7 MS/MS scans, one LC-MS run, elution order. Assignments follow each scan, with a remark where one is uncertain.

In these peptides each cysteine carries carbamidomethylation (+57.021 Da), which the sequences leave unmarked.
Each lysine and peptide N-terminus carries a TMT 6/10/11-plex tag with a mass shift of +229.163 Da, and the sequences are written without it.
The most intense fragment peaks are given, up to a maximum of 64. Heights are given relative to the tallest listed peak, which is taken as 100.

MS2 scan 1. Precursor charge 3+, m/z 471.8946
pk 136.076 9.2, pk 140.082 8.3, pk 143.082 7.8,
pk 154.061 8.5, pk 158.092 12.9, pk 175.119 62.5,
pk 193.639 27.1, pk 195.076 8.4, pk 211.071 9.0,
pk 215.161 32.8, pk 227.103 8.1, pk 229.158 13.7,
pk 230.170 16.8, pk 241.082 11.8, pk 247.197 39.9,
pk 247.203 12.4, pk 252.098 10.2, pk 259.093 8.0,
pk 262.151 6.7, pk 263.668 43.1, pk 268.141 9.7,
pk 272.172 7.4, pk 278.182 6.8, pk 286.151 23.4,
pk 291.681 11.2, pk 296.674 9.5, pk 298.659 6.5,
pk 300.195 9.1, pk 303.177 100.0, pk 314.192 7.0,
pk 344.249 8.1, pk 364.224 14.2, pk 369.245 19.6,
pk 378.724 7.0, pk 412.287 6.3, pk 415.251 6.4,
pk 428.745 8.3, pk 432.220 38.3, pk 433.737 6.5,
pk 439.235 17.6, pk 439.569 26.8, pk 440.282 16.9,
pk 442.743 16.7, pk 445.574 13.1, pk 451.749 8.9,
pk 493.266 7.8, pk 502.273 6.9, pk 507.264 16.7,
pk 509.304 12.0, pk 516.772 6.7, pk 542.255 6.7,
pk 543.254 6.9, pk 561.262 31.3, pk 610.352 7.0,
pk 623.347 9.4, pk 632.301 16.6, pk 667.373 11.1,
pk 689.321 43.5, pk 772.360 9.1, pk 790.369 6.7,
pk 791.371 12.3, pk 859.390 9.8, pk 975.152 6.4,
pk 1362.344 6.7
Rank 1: RAS[+79.9663]TGAEEQR (high, 99%)
Precursor error: +0.5 ppm
Identified fragments: 158.09 = y1-NH3 | 175.12 = y1 | 193.64 = b1 2+ | 229.16 = b2 2+ | 230.17 = whole tag | 241.08 = internal-EE-H2O | 259.09 = internal-EE | 263.67 = b3-H3PO4 2+ | 286.15 = y2-NH3 | 303.18 = y2 | 314.19 = b4-H3PO4 2+ | 432.22 = y3 | 439.24 = p-H3PO4 3+ | 439.57 = p-H3PO4 3+ isotope | 440.28 = b2-NH3 | 442.74 = b7-H3PO4 2+ | 507.26 = b8-H3PO4 2+ | 543.25 = y4-H2O | 561.26 = y4 | 632.30 = y5 | 689.32 = y6 | 772.36 = y7-H2O | 790.37 = y7 | 859.39 = y8-H3PO4

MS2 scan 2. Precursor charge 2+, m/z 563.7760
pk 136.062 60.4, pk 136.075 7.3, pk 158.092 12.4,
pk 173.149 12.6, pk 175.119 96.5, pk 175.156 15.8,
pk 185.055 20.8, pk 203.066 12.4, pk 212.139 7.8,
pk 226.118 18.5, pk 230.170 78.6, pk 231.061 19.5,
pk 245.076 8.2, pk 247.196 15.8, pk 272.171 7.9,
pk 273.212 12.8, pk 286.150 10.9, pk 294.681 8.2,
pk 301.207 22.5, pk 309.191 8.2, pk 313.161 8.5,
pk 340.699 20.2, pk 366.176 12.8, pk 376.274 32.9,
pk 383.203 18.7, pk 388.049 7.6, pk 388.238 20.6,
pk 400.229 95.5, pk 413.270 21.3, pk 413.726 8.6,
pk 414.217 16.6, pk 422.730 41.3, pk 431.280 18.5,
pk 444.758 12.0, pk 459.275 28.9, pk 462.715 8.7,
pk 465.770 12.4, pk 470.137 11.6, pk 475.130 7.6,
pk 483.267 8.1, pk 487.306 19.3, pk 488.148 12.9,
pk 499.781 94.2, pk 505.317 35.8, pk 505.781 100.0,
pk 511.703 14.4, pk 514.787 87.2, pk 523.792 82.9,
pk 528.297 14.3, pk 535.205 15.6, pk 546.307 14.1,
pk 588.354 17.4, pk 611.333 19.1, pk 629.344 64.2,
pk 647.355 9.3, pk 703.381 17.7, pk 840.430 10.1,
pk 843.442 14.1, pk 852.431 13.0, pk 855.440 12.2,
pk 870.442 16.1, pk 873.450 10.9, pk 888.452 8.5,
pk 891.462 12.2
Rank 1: ASAST[+79.9663]PQR (fairly high, 95%)
Precursor error: -0.7 ppm
Identified fragments: 158.09 = y1-NH3 | 175.12 = y1 | 230.17 = whole tag | 273.21 = a1 | 286.15 = y2-NH3 | 301.21 = b1 | 383.20 = y3-NH3 | 388.24 = b2 | 400.23 = y3 | 431.28 = a3 | 459.28 = b3 | 483.27 = y4-H3PO4 | 514.79 = p-H3PO4 2+ | 528.30 = b4-H2O | 546.31 = b4 | 629.34 = b5-H3PO4

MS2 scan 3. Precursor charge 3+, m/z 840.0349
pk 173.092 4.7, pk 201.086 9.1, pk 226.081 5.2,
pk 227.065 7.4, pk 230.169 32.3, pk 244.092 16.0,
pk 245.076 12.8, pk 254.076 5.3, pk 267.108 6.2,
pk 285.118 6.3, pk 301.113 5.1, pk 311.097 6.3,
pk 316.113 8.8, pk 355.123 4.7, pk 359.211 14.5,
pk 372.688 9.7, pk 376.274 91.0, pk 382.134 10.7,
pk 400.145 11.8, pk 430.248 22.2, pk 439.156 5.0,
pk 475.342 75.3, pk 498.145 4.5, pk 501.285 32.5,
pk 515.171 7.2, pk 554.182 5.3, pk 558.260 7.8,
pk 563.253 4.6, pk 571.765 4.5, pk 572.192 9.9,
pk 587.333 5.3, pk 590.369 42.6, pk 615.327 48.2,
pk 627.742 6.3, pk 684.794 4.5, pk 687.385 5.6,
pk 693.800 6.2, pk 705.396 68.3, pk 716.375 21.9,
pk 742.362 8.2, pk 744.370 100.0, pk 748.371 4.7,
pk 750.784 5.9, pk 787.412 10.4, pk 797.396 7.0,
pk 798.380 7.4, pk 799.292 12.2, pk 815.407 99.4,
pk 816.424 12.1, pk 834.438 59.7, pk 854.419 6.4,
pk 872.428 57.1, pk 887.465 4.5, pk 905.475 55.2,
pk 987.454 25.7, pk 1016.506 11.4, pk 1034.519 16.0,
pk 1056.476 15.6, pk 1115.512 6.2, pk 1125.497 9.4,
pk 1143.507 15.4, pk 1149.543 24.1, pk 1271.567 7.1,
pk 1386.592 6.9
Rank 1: EAANEAGDS[+79.9663]SQDEAEDDVK (medium, 75%); or EAANEAGDSS[+79.9663]QDEAEDDVK (very low, 25%)
Same sequence; the site is what is uncertain.
Identified fragments for the leading candidate: 173.09 = internal-EA-CO | 201.09 = internal-EA | 226.08 = internal-NE-H2O | 227.07 = internal-DE-H2O | 230.17 = whole tag | 244.09 = internal-NE | 245.08 = internal-DE | 316.11 = internal-DEA | 359.21 = b1 | 376.27 = y1 | 430.25 = b2 | 475.34 = y2 | 501.29 = b3 | 587.33 = a4 | 590.37 = y3 | 615.33 = b4 | 687.39 = y4-H2O | 705.40 = y4 | 716.38 = a5 | 744.37 = b5 | 787.41 = a6 | 797.40 = b6-H2O | 798.38 = b6-NH3 | 815.41 = b6 | 816.42 = y5-H2O | 834.44 = y5 | 854.42 = b7-H2O | 872.43 = b7 | 887.47 = y6-H2O | 905.48 = y6 | 987.45 = b8 | 1016.51 = y7-H2O | 1034.52 = y7 | 1056.48 = b9-H3PO4 | 1143.51 = b10-H3PO4 | 1149.54 = y8 | 1271.57 = b11-H3PO4 | 1386.59 = b12-H3PO4

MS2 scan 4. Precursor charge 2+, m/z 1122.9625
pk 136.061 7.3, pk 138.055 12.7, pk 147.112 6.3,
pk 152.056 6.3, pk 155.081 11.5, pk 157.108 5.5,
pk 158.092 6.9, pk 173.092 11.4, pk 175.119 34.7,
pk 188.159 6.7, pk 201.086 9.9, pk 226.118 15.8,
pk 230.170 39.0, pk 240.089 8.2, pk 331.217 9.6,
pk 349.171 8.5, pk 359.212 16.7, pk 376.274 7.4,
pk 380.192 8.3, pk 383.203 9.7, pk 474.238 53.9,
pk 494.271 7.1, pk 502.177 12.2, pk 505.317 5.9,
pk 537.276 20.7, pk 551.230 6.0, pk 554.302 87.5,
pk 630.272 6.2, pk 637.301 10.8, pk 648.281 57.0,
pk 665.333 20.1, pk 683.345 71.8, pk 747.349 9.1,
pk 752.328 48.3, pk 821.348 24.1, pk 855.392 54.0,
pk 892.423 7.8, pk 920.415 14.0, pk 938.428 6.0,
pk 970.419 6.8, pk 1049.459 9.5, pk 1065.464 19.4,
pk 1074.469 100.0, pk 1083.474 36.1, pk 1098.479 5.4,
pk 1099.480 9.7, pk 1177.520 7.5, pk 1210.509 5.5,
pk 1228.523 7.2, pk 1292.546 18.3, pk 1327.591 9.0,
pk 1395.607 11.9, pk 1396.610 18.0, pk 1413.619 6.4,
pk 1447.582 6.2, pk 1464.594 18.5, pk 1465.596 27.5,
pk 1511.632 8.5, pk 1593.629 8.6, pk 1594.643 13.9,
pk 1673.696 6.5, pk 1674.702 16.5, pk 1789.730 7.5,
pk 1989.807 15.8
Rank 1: EDYDS[+79.9663]VEQDGDEPGPQR (high, 99%)
Precursor error: +2.0 ppm
Identified fragments: 155.08 = internal-PG | 157.11 = y1-H2O | 158.09 = y1-NH3 | 175.12 = y1 | 226.12 = internal-PQ | 230.17 = whole tag | 331.22 = a1 | 359.21 = b1 | 380.19 = internal-PGPQ | 383.20 = y3-NH3 | 474.24 = b2 | 537.28 = y5-NH3 | 554.30 = y5 | 637.30 = b3 | 665.33 = y6-H2O | 683.35 = y6 | 752.33 = b4 | 821.35 = b5-H3PO4 | 855.39 = y8 | 920.42 = b6-H3PO4 | 970.42 = y9 | 1049.46 = b7-H3PO4 | 1098.48 = y10 | 1177.52 = b8-H3PO4 | 1292.55 = b9-H3PO4 | 1395.61 = y13-H3PO4 | 1396.61 = y13-H3PO4 isotope | 1464.59 = b11-H3PO4 | 1465.60 = b11-H3PO4 isotope | 1593.63 = b12-H3PO4 | 1594.64 = b12-H3PO4 isotope | 1673.70 = y15-H3PO4

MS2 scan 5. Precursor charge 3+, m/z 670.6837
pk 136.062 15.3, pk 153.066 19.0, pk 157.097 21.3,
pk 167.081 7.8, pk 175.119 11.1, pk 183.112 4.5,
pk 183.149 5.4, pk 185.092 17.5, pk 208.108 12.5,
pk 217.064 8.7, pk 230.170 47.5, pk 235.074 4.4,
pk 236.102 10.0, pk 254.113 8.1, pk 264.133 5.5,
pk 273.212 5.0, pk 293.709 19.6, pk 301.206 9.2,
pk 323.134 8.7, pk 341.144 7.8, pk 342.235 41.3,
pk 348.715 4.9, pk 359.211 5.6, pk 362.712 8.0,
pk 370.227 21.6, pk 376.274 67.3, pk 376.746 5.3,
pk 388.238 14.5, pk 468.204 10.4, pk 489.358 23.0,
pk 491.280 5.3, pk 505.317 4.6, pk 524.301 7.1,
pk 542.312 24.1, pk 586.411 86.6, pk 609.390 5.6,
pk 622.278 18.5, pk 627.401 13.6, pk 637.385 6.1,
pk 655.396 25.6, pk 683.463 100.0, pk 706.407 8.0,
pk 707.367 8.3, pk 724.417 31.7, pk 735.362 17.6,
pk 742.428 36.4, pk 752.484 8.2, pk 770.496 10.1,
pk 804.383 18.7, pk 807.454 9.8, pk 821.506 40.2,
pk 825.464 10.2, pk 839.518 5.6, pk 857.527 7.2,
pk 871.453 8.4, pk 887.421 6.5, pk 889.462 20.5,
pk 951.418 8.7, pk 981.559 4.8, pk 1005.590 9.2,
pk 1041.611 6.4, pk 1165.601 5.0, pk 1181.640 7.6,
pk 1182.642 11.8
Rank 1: AS[+79.9663]PGLSM[+15.9949]PSSSPPIK (high, 98%)
Precursor error: -0.9 ppm
Identified fragments: 157.10 = internal-PS-CO | 167.08 = internal-PS-H2O | 185.09 = internal-PS | 217.06 = internal-SM[+15.9949]-H2O | 230.17 = whole tag | 235.07 = internal-SM[+15.9949] | 273.21 = a1 | 293.71 = y3 2+ | 301.21 = b1 | 342.24 = y4 2+ | 370.23 = b2-H3PO4 | 376.27 = y1 | 376.75 = y5-H2O 2+ | 468.20 = b2 | 489.36 = y2 | 524.30 = b4-H3PO4 | 586.41 = y3 | 622.28 = b4 | 637.39 = b5-H3PO4 | 683.46 = y4 | 707.37 = a5 | 724.42 = b6-H3PO4 | 735.36 = b5 | 752.48 = y5-H2O | 770.50 = y5 | 804.38 = b6-H2O | 839.52 = y6-H2O | 857.53 = y6 | 871.45 = b7-H3PO4 | 951.42 = b7-H2O | 1041.61 = y8

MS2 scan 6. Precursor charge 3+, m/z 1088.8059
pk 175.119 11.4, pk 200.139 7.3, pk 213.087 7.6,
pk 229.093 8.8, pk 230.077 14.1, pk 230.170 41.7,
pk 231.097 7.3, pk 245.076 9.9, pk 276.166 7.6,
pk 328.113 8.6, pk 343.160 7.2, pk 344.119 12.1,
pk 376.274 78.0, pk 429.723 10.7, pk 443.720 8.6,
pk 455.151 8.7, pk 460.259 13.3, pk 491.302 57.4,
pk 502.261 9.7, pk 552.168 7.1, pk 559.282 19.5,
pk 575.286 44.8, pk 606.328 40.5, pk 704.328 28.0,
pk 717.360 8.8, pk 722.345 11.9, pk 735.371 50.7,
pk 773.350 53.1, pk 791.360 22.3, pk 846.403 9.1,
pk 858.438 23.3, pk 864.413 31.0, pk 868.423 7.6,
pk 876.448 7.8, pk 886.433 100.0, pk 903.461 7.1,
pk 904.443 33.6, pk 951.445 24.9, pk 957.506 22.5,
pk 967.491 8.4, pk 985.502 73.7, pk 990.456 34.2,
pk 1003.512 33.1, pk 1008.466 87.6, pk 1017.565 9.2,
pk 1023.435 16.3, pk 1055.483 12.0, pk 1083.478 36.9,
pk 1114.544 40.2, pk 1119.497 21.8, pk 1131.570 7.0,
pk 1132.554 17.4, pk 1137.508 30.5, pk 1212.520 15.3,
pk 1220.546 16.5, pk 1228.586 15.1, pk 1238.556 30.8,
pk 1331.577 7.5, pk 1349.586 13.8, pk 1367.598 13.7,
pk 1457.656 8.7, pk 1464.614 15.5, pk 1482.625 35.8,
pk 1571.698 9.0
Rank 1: TEDES[+79.9663]LVENNDNIDETEGSEEDDK (fairly high, 90%)
Precursor error: +5.8 ppm
Identified fragments: 213.09 = internal-ET-H2O | 229.09 = internal-NN | 230.08 = internal-ND | 230.17 = whole tag | 231.10 = internal-ET | 245.08 = internal-ED | 343.16 = internal-VEN | 344.12 = internal-NND | 376.27 = y1 | 460.26 = b2 | 491.30 = y2 | 575.29 = b3 | 606.33 = y3 | 704.33 = b4 | 717.36 = y4-H2O | 735.37 = y4 | 773.35 = b5-H3PO4 | 846.40 = y5-H2O | 864.41 = y5 | 886.43 = b6-H3PO4 | 951.45 = y6 | 985.50 = b7-H3PO4 | 990.46 = y7-H2O | 1008.47 = y7 | 1055.48 = a7 | 1083.48 = b7 | 1114.54 = b8-H3PO4 | 1119.50 = y8-H2O | 1137.51 = y8 | 1212.52 = b8 | 1220.55 = y9-H2O | 1228.59 = b9-H3PO4 | 1238.56 = y9 | 1349.59 = y10-H2O | 1367.60 = y10 | 1457.66 = b11-H3PO4 | 1464.61 = y11-H2O | 1482.63 = y11 | 1571.70 = b12-H3PO4

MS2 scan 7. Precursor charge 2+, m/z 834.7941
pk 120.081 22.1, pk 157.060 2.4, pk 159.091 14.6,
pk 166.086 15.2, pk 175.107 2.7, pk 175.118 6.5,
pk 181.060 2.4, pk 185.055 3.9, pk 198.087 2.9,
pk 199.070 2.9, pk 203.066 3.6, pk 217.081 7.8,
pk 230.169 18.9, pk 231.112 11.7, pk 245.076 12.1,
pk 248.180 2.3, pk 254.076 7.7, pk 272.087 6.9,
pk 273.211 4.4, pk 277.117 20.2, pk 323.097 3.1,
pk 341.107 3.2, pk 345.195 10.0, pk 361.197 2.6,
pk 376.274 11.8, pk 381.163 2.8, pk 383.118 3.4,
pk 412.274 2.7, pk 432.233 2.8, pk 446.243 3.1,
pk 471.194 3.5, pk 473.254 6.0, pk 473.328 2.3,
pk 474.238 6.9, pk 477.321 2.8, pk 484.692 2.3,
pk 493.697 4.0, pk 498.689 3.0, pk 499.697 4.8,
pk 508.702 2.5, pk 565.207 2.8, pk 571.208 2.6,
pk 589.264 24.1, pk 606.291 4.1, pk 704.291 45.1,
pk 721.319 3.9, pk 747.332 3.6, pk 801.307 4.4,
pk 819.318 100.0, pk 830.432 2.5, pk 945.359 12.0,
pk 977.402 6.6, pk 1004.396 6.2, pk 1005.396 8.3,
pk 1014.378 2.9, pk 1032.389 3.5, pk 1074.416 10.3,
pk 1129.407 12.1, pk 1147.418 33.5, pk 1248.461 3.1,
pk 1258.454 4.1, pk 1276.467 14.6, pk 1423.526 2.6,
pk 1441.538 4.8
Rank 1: DEDDDWS[+79.9663]SDEF (medium, 70%); or DEDDDWSS[+79.9663]DEF (very low, 30%)
Same sequence; the site is what is uncertain.
Identified fragments for the leading candidate: 120.08 = imm F | 159.09 = imm W | 166.09 = y1 | 185.06 = internal-SD-H2O | 203.07 = internal-SD | 217.08 = internal-ED-CO | 230.17 = whole tag | 245.08 = internal-ED | 277.12 = y2-H2O | 345.20 = b1 | 446.24 = a2 | 474.24 = b2 | 589.26 = b3 | 704.29 = b4 | 801.31 = b5-H2O | 819.32 = b5 | 977.40 = a6 | 1005.40 = b6 | 1074.42 = b7-H3PO4 | 1276.47 = b9-H3PO4

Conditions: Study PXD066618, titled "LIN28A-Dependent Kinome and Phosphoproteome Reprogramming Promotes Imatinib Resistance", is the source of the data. The sample comes from Homo sapiens. Experimental condition: material: cells; medium: IMDM with GlutaMAX and 10% fetal bovine serum; extract: pSer/pThr phosphopeptides (Ti4+-IMAC). The peptides come from proteins digested with trypsin. Instrument: Q Exactive Plus; fragmentation: HCD.